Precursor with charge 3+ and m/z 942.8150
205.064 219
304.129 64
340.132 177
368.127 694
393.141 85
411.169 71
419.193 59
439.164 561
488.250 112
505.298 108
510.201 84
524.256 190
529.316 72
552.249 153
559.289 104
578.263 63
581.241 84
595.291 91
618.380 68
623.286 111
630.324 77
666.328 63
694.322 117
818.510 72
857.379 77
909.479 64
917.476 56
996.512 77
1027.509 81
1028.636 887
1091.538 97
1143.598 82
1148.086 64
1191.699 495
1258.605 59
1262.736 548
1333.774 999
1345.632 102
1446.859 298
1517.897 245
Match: ITGM[Oxidation]LLEMDNGELLHLLESPDSLAAK - 60% or none of these - 40%
Annotation:
b4: 419.193
y20²⁺: 1091.538
y21²⁺: 1148.086
Another precursor seems to contribute: M[Oxidation]GYAIAAYPLSLLSASIK/2 at m/z 943.01, with b2 205.064, b3 368.127, b4 439.164, y5 505.298, b5 552.249, y6 618.380, b6 623.286, b7 694.322, y10 1028.636, y11 1191.699, y12 1262.736, y13 1333.774, y14 1446.859, y15 1517.897

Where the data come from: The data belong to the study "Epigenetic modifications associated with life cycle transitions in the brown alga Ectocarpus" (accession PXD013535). The sample material stems from Ectocarpus siliculosus. The study surveys histone post-translational modifications in the brown alga Ectocarpus by mass spectrometry of gel-purified histones. It combines this census with ChIP-seq and RNA-seq of sporophyte and gametophyte generations to relate histone marks to generation-biased gene expression. The deposited runs are identification runs. Recorded for this sample: strain: Ec32; material: histones from isolated nuclei; extract: acid-extracted histones, SDS-PAGE gel band, protease digest. Digest: trypsin. Fragmentation by HCD; spectra measured on Q Exactive HF-X.